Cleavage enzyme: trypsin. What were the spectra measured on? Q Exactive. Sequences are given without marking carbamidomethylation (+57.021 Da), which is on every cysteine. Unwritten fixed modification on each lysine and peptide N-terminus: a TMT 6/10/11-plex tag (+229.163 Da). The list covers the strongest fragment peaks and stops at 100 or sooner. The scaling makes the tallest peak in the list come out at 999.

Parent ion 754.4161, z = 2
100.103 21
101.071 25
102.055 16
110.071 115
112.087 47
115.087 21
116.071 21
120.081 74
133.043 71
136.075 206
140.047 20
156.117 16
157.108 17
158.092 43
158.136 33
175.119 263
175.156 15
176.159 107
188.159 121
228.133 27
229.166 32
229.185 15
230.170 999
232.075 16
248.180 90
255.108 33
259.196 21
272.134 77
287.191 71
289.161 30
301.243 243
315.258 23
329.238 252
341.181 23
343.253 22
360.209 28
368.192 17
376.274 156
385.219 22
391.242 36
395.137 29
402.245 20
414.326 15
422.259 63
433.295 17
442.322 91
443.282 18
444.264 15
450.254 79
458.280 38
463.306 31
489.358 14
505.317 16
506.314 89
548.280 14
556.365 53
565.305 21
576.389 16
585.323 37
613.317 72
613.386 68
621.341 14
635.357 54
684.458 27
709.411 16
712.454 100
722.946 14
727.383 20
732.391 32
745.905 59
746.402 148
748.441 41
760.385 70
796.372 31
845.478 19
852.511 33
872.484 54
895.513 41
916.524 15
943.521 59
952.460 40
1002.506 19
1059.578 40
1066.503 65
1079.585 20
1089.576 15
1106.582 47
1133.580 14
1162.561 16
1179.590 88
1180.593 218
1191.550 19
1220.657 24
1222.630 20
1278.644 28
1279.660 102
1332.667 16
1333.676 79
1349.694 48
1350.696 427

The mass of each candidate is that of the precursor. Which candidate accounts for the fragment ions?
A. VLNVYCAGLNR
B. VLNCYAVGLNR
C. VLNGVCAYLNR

Answer C: VLNGVCAYLNR.

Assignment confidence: 0.99
Ions assigned: 175.119 is y1+, 289.161 is y2+, 402.245 is y3+, 565.305 is y4+, 796.372 is y6+, 952.460 is y8+, 1066.503 is y9+, 1179.590 is y10+, 329.238 is b1+, 442.322 is b2+, 556.365 is b3+, 613.386 is b4+, 712.454 is b5+, 872.484 is b6+, 943.521 is b7+, 1106.582 is b8+, 157.108 is y1-H2O+, 158.092 is y1-NH3+, 272.134 is y2-NH3+, 385.219 is y3-NH3+, 548.280 is y4-NH3+, 1162.561 is y10-NH3+, 301.243 is a1+, 414.326 is a2+, 684.458 is a5+, 745.905 is parent-NH3++, 395.137 is internal CAY, 112.087 is immonium R-NH3, 133.043 is immonium C(cam), 136.075 is immonium Y, 230.170 is intact tag